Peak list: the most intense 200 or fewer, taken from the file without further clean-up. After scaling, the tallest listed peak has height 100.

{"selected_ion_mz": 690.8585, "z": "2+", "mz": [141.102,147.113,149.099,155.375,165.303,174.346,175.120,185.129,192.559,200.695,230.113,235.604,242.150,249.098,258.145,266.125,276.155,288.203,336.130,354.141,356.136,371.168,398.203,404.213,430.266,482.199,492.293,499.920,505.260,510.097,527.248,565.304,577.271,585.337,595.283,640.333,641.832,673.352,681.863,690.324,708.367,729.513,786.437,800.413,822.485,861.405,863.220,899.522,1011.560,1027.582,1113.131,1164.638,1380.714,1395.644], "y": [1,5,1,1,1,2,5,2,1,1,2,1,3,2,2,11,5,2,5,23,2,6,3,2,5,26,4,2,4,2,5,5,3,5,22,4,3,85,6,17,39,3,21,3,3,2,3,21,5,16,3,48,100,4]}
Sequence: TDHQLLPATQEK
How sure: firm
Modifications: none | Chemical formula: C59H97N17O21 | Calculated monoisotopic mass: 1379.7045 Da | Explained intensity: 82% | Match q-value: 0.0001 | Protein: Threonine--tRNA ligase 2, cytoplasmic (Tars3, Q8BLY2) | Protein positions: 132-143 | Protein's organism: Mus musculus | Order not shown by the fragments: P7-A8
Explained peaks: p = 1380.71 | y6 = 673.35 | y10 = 1164.64 | b6 = 708.37 | b4 = 482.20 | b3 = 354.14 | b5 = 595.28 | y7 = 786.44 | y8 = 899.52 | y9 = 1027.58 | int HQ = 266.13 | y2 = 276.16 | b3-H2O = 336.13 | y1 = 147.11 | int PATQE = 527.25 | y4 = 505.26 | int HQLL = 492.29 | y11++ = 640.33 | int QL = 242.15 | b5-H2O = 577.27 | int PATQ = 398.20 | y3 = 404.21 | y2-H2O = 258.15 | int TQ = 230.11

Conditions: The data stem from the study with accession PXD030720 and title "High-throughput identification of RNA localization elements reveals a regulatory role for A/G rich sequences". The sample was taken from Mus musculus. The peptides result from digestion with trypsin. Acquisition instrument: Q Exactive HF. Fragments with a clear isotope pattern were recalculated as singly charged ions.